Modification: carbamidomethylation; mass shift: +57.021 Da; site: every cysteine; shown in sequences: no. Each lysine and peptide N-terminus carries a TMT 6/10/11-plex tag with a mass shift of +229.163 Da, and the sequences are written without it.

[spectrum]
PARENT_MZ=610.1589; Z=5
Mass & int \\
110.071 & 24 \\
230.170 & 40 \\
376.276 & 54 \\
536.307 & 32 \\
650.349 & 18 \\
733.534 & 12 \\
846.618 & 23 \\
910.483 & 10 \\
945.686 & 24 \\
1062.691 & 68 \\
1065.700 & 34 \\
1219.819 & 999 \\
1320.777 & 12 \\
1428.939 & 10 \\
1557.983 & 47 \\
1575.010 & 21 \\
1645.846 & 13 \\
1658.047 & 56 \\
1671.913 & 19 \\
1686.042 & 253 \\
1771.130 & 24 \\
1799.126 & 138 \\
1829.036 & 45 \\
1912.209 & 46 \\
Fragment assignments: 230.17 intact tag | 376.28 y1 | 536.31 y2 | 650.35 y3 | 1428.94 b6 | 1557.98 b7 | 1658.05 a8 | 1686.04 b8 | 1771.13 a9 | 1799.13 b9 | 1912.21 b10
Rank 1: LKKLEEEQIILEDQNCK
Confidence: confident
Molecular formula: C123[13C]16H236N28[15N]4O40S; Calculated monoisotopic mass: 3045.7555 Da; Mass error: +0.8 ppm; Cleavages seen: 8 of 16; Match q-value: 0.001; Source protein: Myosin-9 (MYH9, P35579); Species: Homo sapiens; Precursor neutral mass: 3045.758 Da; Residues whose order the peaks leave open: L1-E6, L11-Q14

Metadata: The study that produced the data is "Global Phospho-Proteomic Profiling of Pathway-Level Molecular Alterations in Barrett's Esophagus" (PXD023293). Source organism: Homo sapiens. Experimental condition: material: esophageal biopsy; multiplexed: Barrett's esophagus, paired adjacent normal and non-Barrett's control biopsies. The digesting enzyme was trypsin. Recorded on Q Exactive HF-X. Multiply charged fragments may be listed at their singly charged m/z, since the data were charge-deconvoluted.